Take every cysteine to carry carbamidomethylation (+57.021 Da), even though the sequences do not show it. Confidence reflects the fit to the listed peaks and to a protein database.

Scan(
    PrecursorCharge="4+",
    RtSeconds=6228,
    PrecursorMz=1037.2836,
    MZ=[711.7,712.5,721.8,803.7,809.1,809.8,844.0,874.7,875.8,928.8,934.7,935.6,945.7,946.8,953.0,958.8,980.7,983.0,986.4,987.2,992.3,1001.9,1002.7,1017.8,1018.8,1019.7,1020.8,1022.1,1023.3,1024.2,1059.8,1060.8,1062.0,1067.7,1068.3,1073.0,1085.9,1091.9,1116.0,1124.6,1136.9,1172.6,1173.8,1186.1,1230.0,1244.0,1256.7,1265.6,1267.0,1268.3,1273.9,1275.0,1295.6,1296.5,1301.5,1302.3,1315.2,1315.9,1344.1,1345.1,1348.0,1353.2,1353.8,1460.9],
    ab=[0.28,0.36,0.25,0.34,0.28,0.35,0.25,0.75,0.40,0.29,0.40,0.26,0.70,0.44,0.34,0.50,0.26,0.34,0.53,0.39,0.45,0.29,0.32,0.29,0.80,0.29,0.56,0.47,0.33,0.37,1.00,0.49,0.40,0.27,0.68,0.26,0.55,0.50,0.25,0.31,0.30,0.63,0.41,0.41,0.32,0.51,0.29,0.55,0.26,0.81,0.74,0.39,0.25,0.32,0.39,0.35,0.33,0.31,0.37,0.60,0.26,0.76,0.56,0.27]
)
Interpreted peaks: 803.7 y7, 874.7 y8 +A, 945.7 y9 +A, 1059.8 y10 +N, 1172.6 y11 +I, 1273.9 y12 +T, 721.8 y14^2+ +PA, 1315.2 y25^2+, 1344.1 y26^2+ +G, 1348.0 b13, 1460.9 b14 +I, 809.1 b16^2+ +GV, 1001.9 b20^2+, 980.7 b10-H2O, 875.8 y8 M+1, 946.8 y9 M+1, 1060.8 y10 M+1, 1173.8 y11 M+1, 1275.0 y12 M+1
Plausible peptides:
- TTLTGLRPGTEYGIGVSAVKEDKESN(+0.98)PATINAATELDTPK | low, 45%
- TTLTGLRPGTEYGIGVSAVKEDKESNPATIN(+0.98)AATELDTPK | very low, 35%
Localization is not certain.
Source protein: Tenascin (TNC, P24821)
Measured neutral mass: 4145.105 Da

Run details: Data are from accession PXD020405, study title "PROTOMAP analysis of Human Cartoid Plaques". The sample was obtained from Homo sapiens. Sample conditions: material: carotid atherosclerotic plaque tissue; clinical group: carotid atherosclerosis; method: SDS-PAGE in-gel tryptic digest, label-free LC-MS/MS; fraction: gel band 2. The protease used was trypsin. MS/MS fragmentation: CID. Fragment masses are of low resolution, good to about 0.5 m/z.